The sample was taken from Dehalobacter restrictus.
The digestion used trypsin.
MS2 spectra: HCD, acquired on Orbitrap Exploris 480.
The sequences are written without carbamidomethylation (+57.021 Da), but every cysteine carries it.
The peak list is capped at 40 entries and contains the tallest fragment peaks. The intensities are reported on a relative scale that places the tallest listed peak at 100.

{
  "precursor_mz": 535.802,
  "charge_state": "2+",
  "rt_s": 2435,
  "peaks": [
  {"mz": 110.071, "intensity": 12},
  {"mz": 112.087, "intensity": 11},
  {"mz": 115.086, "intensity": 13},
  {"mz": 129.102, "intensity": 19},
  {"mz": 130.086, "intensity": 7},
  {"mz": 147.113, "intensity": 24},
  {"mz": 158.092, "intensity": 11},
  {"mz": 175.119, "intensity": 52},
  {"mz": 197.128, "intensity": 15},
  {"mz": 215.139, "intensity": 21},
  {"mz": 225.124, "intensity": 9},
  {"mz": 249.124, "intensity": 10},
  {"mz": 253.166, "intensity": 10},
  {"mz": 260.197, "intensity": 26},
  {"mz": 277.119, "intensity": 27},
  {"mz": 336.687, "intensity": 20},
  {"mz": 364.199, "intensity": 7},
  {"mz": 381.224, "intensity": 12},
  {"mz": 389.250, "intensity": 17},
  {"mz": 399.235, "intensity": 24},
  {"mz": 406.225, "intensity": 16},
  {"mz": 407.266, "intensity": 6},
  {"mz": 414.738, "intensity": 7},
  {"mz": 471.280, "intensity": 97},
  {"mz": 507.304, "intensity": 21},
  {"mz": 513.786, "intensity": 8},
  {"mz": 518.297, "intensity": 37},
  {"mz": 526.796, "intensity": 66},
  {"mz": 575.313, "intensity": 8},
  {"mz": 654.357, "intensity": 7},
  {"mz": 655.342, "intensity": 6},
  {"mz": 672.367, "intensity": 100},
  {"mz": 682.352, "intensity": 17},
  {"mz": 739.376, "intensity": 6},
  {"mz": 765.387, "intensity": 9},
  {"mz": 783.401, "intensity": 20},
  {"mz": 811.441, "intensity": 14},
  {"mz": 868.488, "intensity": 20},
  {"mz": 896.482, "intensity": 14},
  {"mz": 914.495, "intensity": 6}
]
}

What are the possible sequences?
ELRPGETLR
Conf.: 99%
Other contenders: n/a

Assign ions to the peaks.
112.087 is imm(R-NH3), 158.092 is y1-NH3, 175.119 is y1, 215.139 is a2, 225.124 is b2-H2O, 336.687 is y6++, 381.224 is b3-H2O, 389.250 is y3, 399.235 is b3, 406.225 is y7-NH3++, 414.738 is y7++, 471.280 is y8++, 518.297 is y4, 526.796 is precursor-H2O++, 575.313 is y5, 654.357 is y6-H2O, 655.342 is y6-NH3, 672.367 is y6, 682.352 is b6, 765.387 is b7-H2O, 783.401 is b7, 811.441 is y7-NH3, 868.488 is a8, 896.482 is b8

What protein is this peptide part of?
TIGR00266 family protein (GQ588_08500, A0A857DH61), residues 172 to 180.